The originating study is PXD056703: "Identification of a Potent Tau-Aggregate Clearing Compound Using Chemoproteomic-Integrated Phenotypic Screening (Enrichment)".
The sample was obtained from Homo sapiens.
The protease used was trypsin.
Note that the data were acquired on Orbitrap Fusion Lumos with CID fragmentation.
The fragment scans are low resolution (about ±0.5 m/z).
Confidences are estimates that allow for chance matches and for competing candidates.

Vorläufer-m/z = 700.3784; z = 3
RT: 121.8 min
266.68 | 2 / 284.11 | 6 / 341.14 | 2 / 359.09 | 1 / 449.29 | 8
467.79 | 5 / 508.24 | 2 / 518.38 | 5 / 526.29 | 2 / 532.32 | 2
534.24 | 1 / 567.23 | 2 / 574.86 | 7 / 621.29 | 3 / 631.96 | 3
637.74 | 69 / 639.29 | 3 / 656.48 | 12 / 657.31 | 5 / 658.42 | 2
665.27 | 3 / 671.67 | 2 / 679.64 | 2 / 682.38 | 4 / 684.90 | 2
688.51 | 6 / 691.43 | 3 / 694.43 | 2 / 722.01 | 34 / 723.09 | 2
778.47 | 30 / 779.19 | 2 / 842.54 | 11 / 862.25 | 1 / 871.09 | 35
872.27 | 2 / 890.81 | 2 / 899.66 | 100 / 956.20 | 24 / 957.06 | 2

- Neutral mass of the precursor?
  The m/z less the proton mass (1.00728), all multiplied by 3, is 2098.113 Da.

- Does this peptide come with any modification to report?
  Yes. On the peptide: a TMT 6/10/11-plex tag on K16.

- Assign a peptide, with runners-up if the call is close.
  1) STIGGQIMYLTGMVDK[+229.1629]R, 99%

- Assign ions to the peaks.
  y14++ (899.66) | y15+++ (637.74) | y13++ (871.09) | y10++ (722.01) | y11++ (778.47) | y15++ (956.20) | y9++ (656.48) | y12++ (842.54) | b3-H2O+ (284.11) | y7++ (518.38) | b7-H2O+ (639.29) | precursor-H2O+++ (694.43) | y2++ (266.68) | y2+ (532.32)

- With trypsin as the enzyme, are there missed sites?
  Number missed: 1, directly after K16.

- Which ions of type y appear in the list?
  y2, y7, y9, y10, y11, y12, y13, y14 and y15.

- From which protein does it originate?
  Eukaryotic peptide chain release factor GTP-binding subunit ERF3A (GSPT1, P15170), residues 88 to 104.

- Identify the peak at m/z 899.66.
  m/z 899.66 represents y14++, namely the last 14 residues (GGQIMYLTGMVDKR), charge 2+.